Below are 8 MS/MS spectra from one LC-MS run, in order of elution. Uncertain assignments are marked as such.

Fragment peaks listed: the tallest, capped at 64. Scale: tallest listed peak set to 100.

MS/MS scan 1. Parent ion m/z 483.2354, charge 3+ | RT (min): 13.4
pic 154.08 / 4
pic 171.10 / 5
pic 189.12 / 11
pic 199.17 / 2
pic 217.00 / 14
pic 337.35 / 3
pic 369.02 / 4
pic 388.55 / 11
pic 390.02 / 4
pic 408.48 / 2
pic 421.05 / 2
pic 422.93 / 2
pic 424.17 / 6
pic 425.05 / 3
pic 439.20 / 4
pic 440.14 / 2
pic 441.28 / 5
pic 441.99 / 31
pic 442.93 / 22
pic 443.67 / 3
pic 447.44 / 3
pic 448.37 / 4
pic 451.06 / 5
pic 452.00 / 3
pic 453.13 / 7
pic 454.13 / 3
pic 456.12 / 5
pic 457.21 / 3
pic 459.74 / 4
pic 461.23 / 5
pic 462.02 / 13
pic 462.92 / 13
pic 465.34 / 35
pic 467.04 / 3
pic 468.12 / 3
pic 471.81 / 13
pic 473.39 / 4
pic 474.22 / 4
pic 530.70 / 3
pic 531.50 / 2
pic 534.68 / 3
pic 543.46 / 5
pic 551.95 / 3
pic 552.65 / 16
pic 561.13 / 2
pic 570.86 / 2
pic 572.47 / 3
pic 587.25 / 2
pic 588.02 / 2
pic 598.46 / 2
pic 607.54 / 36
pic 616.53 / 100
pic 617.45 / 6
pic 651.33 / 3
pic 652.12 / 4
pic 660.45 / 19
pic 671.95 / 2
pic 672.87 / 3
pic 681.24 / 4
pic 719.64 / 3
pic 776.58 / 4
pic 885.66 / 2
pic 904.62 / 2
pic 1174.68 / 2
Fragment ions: 616.53 (y10++) | 217.00 (b2 +ES) | 473.39 (b8++) | 607.54 (y10-H2O++) | 189.12 (a2)
Best hit: ESSK[Carbamyl]DEEPLKDK (confidence 0.85) / another sequence or form (confidence 0.15)

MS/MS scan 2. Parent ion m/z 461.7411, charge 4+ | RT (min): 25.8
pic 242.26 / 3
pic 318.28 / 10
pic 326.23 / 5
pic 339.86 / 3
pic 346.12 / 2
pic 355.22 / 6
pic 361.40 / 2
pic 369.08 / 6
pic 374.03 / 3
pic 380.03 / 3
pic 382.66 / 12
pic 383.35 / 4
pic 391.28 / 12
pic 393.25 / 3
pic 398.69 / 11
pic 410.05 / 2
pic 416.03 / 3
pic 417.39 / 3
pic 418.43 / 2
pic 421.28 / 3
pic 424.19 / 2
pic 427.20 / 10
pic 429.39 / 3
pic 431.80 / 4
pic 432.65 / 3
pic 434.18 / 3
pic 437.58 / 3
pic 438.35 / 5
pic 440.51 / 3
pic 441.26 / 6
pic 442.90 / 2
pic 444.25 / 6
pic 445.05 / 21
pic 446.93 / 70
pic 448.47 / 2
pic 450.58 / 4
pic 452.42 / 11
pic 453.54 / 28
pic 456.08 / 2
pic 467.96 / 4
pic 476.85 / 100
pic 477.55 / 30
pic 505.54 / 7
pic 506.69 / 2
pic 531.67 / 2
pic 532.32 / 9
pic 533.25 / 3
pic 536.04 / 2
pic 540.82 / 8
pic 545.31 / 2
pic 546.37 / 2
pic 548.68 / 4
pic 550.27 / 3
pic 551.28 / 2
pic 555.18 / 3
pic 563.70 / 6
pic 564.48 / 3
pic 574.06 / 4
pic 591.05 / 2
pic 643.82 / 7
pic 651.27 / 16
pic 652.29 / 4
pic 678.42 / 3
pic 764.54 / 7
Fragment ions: 456.08 (y4) | 476.85 (y9++) | 318.28 (y9+++) | 540.82 (y10++ +Q) | 398.69 (y11+++ +I) | 651.27 (b6) | 382.66 (b7++ +I) | 446.93 (b8++ +Q) | 652.29 (b6 M+1)
Best hit: [Carbamidomethyl]-GQHAAEIQPLAQSHATK (confidence 0.25) / GQH[Carbamidomethyl]AAEIQPLAQSHATK (confidence 0.10) / another sequence or form (confidence 0.65)

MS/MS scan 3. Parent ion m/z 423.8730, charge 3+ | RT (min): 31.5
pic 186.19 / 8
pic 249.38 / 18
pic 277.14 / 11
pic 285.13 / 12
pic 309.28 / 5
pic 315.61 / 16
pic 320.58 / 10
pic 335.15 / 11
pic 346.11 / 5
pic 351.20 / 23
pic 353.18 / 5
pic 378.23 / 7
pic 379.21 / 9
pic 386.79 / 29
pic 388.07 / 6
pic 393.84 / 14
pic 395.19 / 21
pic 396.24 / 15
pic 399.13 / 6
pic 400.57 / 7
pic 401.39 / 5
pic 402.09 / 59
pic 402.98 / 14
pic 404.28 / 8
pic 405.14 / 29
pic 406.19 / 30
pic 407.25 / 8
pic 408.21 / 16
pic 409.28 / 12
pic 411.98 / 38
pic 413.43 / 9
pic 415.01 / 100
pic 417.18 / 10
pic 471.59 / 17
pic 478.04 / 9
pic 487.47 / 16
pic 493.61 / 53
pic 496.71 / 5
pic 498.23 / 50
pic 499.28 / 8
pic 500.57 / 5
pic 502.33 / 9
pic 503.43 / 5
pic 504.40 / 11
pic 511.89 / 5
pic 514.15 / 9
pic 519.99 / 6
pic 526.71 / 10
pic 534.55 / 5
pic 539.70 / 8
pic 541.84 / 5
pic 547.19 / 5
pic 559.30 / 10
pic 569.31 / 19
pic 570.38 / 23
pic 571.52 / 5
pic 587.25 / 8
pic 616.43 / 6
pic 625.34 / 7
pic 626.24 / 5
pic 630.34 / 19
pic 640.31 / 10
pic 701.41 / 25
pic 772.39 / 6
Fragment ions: 335.15 (y2 +C[Carbamidomethyl]R) | 498.23 (y3 +Y) | 569.31 (y4 +A) | 285.13 (y4++) | 640.31 (y5 +A) | 320.58 (y5++) | 493.61 (y8++ +KFA) | 559.30 (b5) | 630.34 (b6 +A) | 315.61 (b6++) | 701.41 (b7 +A) | 351.20 (b7++) | 772.39 (b8 +A) | 386.79 (b8++) | 395.19 (b4-NH3) | 499.28 (y3 M+1)
Best hit: EAT[Dehydrated]KFAAAYC[Carbamidomethyl]R (confidence 0.65) / E[Dehydrated]ATKFAAAYC[Carbamidomethyl]R (confidence 0.20)

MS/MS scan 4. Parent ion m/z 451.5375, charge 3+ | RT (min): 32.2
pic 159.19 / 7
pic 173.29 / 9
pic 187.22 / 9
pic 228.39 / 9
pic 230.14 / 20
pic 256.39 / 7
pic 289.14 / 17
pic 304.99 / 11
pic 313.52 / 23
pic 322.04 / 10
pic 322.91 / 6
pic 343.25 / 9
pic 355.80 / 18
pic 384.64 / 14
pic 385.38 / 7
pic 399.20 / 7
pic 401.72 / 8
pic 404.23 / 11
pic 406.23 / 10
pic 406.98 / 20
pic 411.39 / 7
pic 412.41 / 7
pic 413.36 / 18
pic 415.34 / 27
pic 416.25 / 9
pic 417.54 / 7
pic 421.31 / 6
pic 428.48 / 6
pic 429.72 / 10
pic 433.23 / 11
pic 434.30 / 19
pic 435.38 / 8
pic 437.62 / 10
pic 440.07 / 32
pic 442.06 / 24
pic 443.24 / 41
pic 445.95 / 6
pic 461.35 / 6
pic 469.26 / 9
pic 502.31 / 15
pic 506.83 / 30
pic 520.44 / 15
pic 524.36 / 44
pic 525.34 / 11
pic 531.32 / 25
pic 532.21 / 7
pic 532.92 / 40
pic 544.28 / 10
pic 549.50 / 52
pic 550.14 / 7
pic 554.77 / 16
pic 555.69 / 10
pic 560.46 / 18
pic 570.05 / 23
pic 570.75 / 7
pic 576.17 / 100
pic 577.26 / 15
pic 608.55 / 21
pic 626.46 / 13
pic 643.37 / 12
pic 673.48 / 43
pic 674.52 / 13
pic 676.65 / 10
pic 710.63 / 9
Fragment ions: nothing assigned
Best hit: not identified

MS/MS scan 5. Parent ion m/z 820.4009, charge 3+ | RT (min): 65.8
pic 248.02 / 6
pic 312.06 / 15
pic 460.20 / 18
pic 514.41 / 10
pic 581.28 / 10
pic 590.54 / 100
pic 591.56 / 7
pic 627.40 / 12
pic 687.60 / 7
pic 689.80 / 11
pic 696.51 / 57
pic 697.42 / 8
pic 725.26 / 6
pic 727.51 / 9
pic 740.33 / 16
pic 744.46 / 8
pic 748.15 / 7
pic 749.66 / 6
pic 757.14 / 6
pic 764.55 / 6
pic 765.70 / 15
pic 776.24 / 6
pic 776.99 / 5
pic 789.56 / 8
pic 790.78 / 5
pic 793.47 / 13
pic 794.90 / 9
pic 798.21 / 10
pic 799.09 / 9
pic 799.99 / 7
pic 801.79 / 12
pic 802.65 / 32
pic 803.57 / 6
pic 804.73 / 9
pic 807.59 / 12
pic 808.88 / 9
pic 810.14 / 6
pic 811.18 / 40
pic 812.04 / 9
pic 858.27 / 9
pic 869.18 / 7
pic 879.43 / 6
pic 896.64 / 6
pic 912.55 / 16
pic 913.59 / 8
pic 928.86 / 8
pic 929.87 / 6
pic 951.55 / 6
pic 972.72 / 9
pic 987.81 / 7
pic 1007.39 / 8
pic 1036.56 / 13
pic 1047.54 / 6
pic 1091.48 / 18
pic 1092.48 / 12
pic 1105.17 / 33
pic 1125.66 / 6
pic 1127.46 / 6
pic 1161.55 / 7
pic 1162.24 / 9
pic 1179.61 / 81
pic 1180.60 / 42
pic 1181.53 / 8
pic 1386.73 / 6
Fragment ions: 687.60 (y6) | 972.72 (y9 +EVG) | 1047.54 (y18++) | 1105.17 (y19++ +D) | 1161.55 (y20++ +I) | 725.26 (b6) | 808.88 (b13++) | 858.27 (b14++ +V)
Best hit: HIDC[Carbamidomethyl]AQVYQN[Deamidated]EKEVGVALQEK (confidence 0.55) / HIDC[Carbamidomethyl]AQVYQ[Deamidated]NEKEVGVALQEK (confidence 0.30) / another sequence or form (confidence 0.15)

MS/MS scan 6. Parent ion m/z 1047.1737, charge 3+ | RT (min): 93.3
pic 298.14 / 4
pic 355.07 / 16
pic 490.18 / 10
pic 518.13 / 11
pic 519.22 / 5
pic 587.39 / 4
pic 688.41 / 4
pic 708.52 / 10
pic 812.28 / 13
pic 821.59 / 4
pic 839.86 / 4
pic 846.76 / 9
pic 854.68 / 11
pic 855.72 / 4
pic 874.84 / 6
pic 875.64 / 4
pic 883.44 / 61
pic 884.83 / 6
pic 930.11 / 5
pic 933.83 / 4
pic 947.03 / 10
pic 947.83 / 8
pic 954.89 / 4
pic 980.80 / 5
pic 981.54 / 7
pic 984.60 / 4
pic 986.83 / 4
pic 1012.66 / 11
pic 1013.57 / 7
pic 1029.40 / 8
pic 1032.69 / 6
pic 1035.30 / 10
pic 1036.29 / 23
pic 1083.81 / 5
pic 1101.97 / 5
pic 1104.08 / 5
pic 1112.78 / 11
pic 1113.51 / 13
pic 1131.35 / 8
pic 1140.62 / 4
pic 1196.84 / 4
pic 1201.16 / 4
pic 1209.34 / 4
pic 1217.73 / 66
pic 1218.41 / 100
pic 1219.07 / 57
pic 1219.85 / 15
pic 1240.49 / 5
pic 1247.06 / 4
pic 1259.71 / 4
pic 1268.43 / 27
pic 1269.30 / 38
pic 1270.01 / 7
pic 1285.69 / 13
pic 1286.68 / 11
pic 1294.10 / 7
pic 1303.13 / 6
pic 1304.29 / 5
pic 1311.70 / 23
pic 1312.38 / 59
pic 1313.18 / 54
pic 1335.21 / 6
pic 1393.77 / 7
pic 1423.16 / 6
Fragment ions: 821.59 (y6) | 984.60 (y7 +Y) | 854.68 (y13++) | 883.44 (y14++ +G) | 947.03 (y15++ +K) | 1012.66 (y16++ +M) | 1112.78 (y18++ +EA) | 1217.73 (y20++ +PL) | 812.28 (y20+++) | 1268.43 (y21++ +T) | 1311.70 (y22++ +S) | 298.14 (b3 +C[Pyro-carbamidomethyl]GP) | 355.07 (b4 +G) | 518.13 (b5 +Y) | 1029.40 (b19++) | 490.18 (a5) | 708.52 (y5 or b14-NH3++) | 519.22 (b5 M+1)
Best hit: C[Pyro-carbamidomethyl]GPGYSTPLEAMKGPREEIVYLPC[Carbamidomethyl]IYR (confidence 0.70) / another sequence or form (confidence 0.30)

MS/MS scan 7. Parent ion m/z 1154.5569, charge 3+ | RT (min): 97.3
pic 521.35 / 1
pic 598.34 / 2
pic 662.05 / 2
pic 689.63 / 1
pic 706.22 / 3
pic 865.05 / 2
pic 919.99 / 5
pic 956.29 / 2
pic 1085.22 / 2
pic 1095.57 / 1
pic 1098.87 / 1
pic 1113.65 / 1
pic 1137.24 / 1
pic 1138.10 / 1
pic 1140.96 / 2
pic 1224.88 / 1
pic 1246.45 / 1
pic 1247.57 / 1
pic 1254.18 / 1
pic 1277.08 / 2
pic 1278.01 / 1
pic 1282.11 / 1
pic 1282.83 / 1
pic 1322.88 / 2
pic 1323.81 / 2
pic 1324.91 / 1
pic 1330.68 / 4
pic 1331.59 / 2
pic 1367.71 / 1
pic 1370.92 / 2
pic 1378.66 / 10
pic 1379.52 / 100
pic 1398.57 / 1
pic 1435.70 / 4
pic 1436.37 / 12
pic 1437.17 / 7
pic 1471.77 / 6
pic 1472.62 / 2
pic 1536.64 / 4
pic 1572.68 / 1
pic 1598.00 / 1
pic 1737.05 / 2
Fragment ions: 1330.68 (y23++) | 1378.66 (y24++ +P) | 706.22 (b6)
Best hit: C[Carbamidomethyl]C[Carbamidomethyl]AEANPPAC[Carbamidomethyl]YGTVLAEFQPLVEEPK[Carbamidomethyl]NLVK (confidence 0.15) / C[Carbamidomethyl]C[Carbamidomethyl]AEANPPAC[Carbamidomethyl]YGTVLAEFQPLVEE[Carbamidomethyl]PKNLVK (confidence 0.10) / C[Carbamidomethyl]C[Carbamidomethyl]AEANPPAC[Carbamidomethyl]YGTVLAEFQPLVE[Carbamidomethyl]EPKNLVK (confidence 0.10) / another sequence or form (confidence 0.65)

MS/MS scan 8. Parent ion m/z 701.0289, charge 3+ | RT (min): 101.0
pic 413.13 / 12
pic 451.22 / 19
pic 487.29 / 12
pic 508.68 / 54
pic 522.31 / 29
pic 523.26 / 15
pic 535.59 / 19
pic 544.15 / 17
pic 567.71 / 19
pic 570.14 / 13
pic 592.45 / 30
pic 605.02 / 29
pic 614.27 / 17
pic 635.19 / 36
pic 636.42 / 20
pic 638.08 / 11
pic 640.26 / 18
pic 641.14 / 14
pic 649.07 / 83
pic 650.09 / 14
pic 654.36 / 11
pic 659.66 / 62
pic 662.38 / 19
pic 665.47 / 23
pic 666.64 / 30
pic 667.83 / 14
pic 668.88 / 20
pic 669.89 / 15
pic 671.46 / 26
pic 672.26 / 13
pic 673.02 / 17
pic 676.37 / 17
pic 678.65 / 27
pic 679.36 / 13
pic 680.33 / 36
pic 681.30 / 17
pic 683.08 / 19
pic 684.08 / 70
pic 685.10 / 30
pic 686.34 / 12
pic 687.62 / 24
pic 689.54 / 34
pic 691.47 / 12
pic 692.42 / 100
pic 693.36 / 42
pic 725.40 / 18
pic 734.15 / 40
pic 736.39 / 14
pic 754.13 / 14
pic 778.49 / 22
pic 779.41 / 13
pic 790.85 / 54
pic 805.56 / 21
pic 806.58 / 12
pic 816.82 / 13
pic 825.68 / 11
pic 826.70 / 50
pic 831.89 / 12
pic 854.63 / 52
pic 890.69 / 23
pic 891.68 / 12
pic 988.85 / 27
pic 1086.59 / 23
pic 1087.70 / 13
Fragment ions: 451.22 (y3 +EFR) | 522.31 (y4 +A) | 635.19 (y5 +L) | 692.42 (y6 +G) | 805.56 (y7 +L) | 508.68 (y9++ +PI) | 487.29 (b8++) | 1086.59 (b9 +L) | 592.45 (b10++ +P) | 649.07 (b11++ +I) | 734.15 (b13++ +LG) | 790.85 (b14++ +L) | 890.69 (b16++ +AE) | 544.15 (b5 or b9++) | 693.36 (y6 M+1) | 806.58 (y7 M+1) | 1087.70 (b9 M+1)
Best hit: DNSLNHEYLPILGLAEFR (confidence 0.99)

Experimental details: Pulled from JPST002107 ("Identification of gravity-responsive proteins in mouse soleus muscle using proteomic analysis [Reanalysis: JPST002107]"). Taxonomy: Mus musculus. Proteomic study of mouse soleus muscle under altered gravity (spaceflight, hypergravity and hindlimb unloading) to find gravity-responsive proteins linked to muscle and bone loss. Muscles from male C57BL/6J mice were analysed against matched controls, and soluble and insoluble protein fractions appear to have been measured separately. Soleus muscle proteins, apparently split into soluble and insoluble fractions, tryptic digestion, LC-MS/MS data-dependent acquisition on LTQ Orbitrap Elite; Mascot search against UniProt, 1% FDR; label-free quantification in Progenesis. Conditions of this sample: strain: C57BL/6J; material: soleus muscle; treatment: hypergravity. enzyme=trypsin. Note that the instrument was LTQ Orbitrap Elite. Low-resolution MS/MS; allow 0.5 m/z on fragment masses.